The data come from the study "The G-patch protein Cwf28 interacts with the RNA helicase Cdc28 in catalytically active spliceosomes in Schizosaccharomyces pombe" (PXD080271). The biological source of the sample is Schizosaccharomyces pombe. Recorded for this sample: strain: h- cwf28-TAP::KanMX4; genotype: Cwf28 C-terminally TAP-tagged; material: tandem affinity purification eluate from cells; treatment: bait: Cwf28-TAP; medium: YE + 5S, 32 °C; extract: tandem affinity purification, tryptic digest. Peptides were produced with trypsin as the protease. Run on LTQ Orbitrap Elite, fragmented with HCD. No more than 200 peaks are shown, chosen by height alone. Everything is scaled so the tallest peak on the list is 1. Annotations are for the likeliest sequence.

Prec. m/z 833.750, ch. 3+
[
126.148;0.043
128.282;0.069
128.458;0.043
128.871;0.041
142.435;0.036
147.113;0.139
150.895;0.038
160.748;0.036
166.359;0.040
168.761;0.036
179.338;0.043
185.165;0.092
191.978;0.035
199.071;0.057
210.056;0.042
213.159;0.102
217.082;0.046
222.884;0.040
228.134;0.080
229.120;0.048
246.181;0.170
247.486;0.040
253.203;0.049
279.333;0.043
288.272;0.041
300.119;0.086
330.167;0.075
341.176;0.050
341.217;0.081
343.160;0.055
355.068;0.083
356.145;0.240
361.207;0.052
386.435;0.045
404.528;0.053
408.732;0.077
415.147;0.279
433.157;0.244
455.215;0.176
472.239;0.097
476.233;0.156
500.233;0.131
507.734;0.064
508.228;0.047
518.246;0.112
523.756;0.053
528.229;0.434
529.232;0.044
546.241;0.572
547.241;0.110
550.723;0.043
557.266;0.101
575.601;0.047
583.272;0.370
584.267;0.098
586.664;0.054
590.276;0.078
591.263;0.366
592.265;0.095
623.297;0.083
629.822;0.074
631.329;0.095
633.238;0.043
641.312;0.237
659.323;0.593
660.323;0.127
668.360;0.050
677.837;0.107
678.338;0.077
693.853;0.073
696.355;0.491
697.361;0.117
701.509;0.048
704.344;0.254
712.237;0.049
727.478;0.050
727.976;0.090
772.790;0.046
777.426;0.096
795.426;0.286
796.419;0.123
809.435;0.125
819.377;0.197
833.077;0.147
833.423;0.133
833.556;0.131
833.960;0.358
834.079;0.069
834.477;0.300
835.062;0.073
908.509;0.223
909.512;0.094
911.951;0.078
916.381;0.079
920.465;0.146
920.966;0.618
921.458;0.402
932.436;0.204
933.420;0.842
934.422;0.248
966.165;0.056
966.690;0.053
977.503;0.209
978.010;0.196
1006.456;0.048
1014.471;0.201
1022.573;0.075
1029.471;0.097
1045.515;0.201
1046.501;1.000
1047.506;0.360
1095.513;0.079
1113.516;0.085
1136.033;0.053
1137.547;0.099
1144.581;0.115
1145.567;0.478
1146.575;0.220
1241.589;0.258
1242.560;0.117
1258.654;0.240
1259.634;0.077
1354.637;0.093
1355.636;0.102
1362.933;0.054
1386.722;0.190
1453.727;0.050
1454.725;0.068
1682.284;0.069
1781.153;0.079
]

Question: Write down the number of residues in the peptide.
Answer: Residues: 22.

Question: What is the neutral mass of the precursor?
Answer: 2498.228 Da = 3 × (m/z − 1.00728).

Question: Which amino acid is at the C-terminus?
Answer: Lysine, K.

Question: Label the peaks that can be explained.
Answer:
| m/z | ion |
|---|---|
| 147.113 | y1 |
| 246.181 | y2 |
| 361.207 | y3 |
| 476.233 | y4 |
| 591.263 | y5 |
| 704.344 | y6 |
| 819.377 | y7 |
| 933.420 | y8 |
| 1046.501 | y9 |
| 523.756 | y9^2 |
| 1145.567 | y10 |
| 1258.654 | y11 |
| 629.822 | y11^2 |
| 1386.722 | y12 |
| 693.853 | y12^2 |
| 920.966 | y16^2 |
| 977.503 | y17^2 |
| 217.082 | b2 |
| 433.157 | b4 |
| 546.241 | b5 |
| 659.323 | b6 |
| 1014.471 | b9 |
| 1113.516 | b10 |
| 1241.589 | b11 |
| 1453.727 | b13 |
| 916.381 | y8-NH3 |
| 1029.471 | y9-NH3 |
| 911.951 | y16-H2O^2 |
| 199.071 | b2-H2O |
| 300.119 | b3-H2O |
| 415.147 | b4-H2O |
| 528.229 | b5-H2O |
| 641.312 | b6-H2O |
| 1095.513 | b10-H2O |
| 518.246 | a5 |
| 631.329 | a6 |
| 185.165 | LV-CO internal |
| 213.159 | LV internal |
| 228.134 | VQ internal |
| 229.120 | DI internal |
| 330.167 | TDI internal |
| 341.217 | VQL internal |
| 343.160 | LND internal |
| 356.145 | PEE internal |
| 455.215 | PEEV internal |
| 583.272 | PEEVQ internal |
| 696.355 | PEEVQL internal |
| 529.232 | b5-H2O iso1 |
| 547.241 | b5 iso1 |
| 592.265 | y5 iso1 |
| 660.323 | b6 iso1 |
| 697.361 | PEEVQL internal iso1 |
| 934.422 | y8 iso1 |
| 978.010 | y17^2 iso1 |
| 1047.506 | y9 iso1 |
| 1146.575 | y10 iso1 |
| 1454.725 | b13 iso1 |

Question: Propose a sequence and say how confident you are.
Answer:
- ESTDILPEEVQLVLNDLN[Deamidated]DDVK	0.99

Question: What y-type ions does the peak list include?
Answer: y1, y2, y3, y4, y5, y6, y7, y8, y9, y10, y11, y12, y16 and y17.

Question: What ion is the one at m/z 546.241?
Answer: The signal at m/z 546.241 is annotated b5: the first 5 residues (ESTDI), charge 1+.